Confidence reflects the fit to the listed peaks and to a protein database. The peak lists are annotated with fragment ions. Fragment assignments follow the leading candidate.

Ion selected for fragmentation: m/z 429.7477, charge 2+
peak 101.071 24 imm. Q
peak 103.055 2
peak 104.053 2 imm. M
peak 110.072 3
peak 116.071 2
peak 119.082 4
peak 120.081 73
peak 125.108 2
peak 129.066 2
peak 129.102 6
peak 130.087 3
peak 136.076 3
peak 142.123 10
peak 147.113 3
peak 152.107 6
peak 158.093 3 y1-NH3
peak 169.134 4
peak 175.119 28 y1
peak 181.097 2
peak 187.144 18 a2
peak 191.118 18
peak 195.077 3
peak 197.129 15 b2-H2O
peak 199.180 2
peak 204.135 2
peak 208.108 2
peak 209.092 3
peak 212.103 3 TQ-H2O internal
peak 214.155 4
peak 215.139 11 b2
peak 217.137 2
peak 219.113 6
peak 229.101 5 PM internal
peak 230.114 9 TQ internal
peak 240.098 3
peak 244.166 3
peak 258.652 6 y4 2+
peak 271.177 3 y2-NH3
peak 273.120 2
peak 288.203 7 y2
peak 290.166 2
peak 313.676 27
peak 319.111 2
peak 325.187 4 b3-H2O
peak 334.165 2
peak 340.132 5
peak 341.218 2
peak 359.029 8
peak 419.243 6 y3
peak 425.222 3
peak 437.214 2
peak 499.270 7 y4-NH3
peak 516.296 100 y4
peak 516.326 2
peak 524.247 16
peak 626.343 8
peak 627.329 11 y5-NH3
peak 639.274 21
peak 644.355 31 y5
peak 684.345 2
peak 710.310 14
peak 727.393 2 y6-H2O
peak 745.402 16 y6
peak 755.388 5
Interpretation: LTQPMIR
Assignment confidence: 0.99
Alternatives: none in contention
Modified residues: none
Calculated mass: 857.4793 Da
Error: +1.8 ppm
Explained intensity: 52%
Residues the ladder does not order: none

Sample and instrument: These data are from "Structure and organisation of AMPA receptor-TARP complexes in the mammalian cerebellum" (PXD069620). The sample is from Sus scrofa domesticus. Recorded for this sample: material: cerebellar synaptosome AMPA receptor complexes; treatment: GluA4 nanobody (Nb74) pull-down. Digested with trypsin. Spectra were acquired by HCD fragmentation; the instrument was Q Exactive Plus.